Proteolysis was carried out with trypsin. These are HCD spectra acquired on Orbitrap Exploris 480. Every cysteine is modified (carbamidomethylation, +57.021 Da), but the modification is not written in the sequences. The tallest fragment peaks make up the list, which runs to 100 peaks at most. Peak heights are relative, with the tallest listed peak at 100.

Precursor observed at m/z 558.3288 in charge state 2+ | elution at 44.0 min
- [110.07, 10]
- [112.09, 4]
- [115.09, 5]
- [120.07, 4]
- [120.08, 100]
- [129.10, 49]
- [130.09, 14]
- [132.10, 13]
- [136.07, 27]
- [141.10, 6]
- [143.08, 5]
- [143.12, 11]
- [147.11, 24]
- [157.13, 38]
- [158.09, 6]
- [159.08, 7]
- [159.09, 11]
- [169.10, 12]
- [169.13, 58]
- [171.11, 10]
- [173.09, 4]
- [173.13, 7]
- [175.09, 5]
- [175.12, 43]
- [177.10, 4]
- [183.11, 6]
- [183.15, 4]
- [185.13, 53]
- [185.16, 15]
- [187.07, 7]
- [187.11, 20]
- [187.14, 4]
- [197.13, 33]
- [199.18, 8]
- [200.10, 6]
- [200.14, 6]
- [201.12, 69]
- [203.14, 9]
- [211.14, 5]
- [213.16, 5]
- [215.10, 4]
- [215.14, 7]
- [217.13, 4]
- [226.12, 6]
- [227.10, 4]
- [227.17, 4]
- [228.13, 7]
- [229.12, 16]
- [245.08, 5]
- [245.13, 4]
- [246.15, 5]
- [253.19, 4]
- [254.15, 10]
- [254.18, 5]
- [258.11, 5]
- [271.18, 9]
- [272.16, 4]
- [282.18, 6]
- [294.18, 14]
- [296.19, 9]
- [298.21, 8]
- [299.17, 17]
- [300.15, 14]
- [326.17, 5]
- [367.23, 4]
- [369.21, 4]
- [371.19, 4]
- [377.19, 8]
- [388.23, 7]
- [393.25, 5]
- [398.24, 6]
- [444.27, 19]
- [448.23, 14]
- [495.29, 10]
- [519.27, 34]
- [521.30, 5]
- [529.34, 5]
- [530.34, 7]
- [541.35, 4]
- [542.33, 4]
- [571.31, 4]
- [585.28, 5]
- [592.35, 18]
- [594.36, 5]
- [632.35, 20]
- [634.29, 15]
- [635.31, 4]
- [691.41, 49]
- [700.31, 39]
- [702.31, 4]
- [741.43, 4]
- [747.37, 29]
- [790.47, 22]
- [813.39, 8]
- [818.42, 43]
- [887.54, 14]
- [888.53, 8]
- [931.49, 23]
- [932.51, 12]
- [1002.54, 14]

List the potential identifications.
DLPVVAQVFK
Posterior probability: 99%

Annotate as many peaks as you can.
147.11 y(1); 294.18 y(2); 393.25 y(3); 521.30 y(4); 592.35 y(5); 691.41 y(6); 790.47 y(7); 887.54 y(8); 444.27 y(8)++; 229.12 b(2); 326.17 b(3); 129.10 y(1)-H2O; 130.09 y(1)-NH3; 201.12 a(2); 296.19 internal PVV; 299.17 internal VAQ; 398.24 internal VVAQ; 495.29 internal PVVAQ; 120.08 imm. F

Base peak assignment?
The peak at m/z 120.08 is assigned to imm. F, which represents the immonium ion of phenylalanine.

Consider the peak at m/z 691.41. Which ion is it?
The identity of the m/z 691.41 peak is y(6): the last 6 residues (VAQVFK), charge 1+.